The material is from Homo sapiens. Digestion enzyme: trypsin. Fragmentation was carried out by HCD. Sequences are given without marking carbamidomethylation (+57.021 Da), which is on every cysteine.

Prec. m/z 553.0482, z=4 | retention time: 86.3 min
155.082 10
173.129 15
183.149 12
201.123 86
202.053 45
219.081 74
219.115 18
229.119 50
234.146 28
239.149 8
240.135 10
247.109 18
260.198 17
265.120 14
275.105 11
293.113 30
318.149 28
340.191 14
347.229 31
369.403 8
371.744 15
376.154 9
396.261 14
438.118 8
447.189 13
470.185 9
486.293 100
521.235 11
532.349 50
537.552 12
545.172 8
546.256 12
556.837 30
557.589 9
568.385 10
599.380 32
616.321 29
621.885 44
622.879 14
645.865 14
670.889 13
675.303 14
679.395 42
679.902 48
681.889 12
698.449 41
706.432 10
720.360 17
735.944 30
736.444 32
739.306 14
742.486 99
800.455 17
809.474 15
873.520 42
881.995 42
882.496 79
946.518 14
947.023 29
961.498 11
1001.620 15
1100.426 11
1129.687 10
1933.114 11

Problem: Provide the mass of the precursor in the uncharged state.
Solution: A neutral mass of 2208.164 Da follows from (m/z − 1.00728) × 4.

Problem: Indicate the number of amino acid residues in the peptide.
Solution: 19 residues long.

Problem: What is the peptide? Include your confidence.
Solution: AM[Oxidation]VEYEIDLQKMPLGKLSK - 0.99

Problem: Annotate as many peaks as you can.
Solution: 234.146 -> y(2); 347.229 -> y(3); 532.349 -> y(5); 742.486 -> y(7); 371.744 -> y(7)^2; 873.520 -> y(8); 1001.620 -> y(9); 1129.687 -> y(10); 621.885 -> y(11)^2; 679.395 -> y(12)^2; 735.944 -> y(13)^2; 800.455 -> y(14)^2; 881.995 -> y(15)^2; 946.518 -> y(16)^2; 219.081 -> b(2); 318.149 -> b(3); 447.189 -> b(4); 739.306 -> b(6); 556.837 -> y(10)-17^2; 670.889 -> y(12)-17^2; 155.082 -> b(2)-64; 546.256 -> b(5)-64; 675.303 -> b(6)-64; 376.154 -> internal M[Oxidation]VE; 396.261 -> internal PLGK; 679.902 -> y(12)^2 isotope; 736.444 -> y(13)^2 isotope; 882.496 -> y(15)^2 isotope; 947.023 -> y(16)^2 isotope

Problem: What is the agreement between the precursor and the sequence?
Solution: Calculated m/z 553.0456 implies an error of +4.6 ppm.